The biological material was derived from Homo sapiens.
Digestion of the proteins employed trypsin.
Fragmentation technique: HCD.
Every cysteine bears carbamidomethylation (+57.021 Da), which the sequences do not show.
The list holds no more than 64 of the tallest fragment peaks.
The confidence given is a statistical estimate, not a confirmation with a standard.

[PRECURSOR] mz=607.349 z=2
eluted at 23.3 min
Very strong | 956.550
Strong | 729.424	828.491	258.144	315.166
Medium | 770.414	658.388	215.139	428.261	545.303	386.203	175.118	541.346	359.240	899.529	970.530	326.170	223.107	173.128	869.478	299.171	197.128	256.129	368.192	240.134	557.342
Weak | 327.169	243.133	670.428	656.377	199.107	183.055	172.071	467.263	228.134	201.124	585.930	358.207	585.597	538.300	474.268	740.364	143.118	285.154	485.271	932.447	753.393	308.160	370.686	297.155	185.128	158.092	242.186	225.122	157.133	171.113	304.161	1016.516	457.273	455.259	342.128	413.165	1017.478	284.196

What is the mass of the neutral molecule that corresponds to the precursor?
1212.683 Da, calculated as (m/z − 1.00728) × 2.

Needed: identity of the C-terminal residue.
R = arginine.

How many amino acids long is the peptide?
12 residues long.

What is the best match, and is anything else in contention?
(+42.01)-SKGAVAIADAIR
ID confidence: confident, 98%

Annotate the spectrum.
internal-AV-28 at 143.12 | internal-AI-28 at 157.13 | y1-17 at 158.09 | internal-AV at 171.11 | y1 at 175.12 | internal-AI at 185.13 | internal-GAV at 228.13 | b2-18 at 240.13 | b2 at 258.14 | internal-VAI at 284.20 | b3-18 at 297.16 | internal-GAVA at 299.17 | b3 at 315.17 | a4 at 358.21 | y3 at 359.24 | b4-18 at 368.19 | b4 at 386.20 | a5 at 457.27 | b5-18 at 467.26 | y4 at 474.27 | b5 at 485.27 | b6-18 at 538.30 | y5 at 545.30 | y6 at 658.39 | y7 at 729.42 | y8 at 828.49 | y9 at 899.53 | y10 at 956.55

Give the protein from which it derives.
Ran GTPase-activating protein 1 (RANGAP1, P46060), residues 278 to 289.

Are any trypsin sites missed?
Missed cleavage count: 1; located after K2.

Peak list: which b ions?
b2, b3, b4 and b5.